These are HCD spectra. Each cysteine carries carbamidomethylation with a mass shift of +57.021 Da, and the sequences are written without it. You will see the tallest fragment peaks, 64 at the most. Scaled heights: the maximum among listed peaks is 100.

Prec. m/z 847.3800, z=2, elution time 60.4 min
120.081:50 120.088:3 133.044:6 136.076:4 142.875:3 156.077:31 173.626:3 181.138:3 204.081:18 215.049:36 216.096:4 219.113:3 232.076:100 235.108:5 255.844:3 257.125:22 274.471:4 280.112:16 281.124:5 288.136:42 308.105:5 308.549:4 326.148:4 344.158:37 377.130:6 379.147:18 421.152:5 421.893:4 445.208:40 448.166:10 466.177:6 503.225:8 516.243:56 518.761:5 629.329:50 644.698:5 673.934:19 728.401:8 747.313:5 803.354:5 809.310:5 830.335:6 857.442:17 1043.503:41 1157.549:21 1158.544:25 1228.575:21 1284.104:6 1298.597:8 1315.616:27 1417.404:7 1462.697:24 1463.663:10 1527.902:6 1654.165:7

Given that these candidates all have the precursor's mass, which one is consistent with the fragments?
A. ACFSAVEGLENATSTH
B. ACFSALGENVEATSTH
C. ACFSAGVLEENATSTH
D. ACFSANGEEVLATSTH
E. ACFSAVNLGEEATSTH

Choice D (ACFSANGEEVLATSTH).

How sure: 99%
Ions assigned: 232.076 b2, 516.243 y5, 629.329 y6, 120.081 imm(F), 1043.503 y10, 445.208 y4, 344.158 y3, 156.077 y1, 1315.616 y13, 1158.544 y11 iso1, 1462.697 y14, 257.125 y2, 1157.549 y11, 1228.575 y12, 379.147 b3, 204.081 a2, 857.442 y8, 280.112 CF-CO internal, 448.166 b4-H2O, 728.401 y7, 1298.597 y13-NH3, 133.044 imm(C(cam)), 466.177 b4, 803.354 y15-NH3 2+, 308.105 CF internal, 235.108 FS internal, 326.148 y3-H2O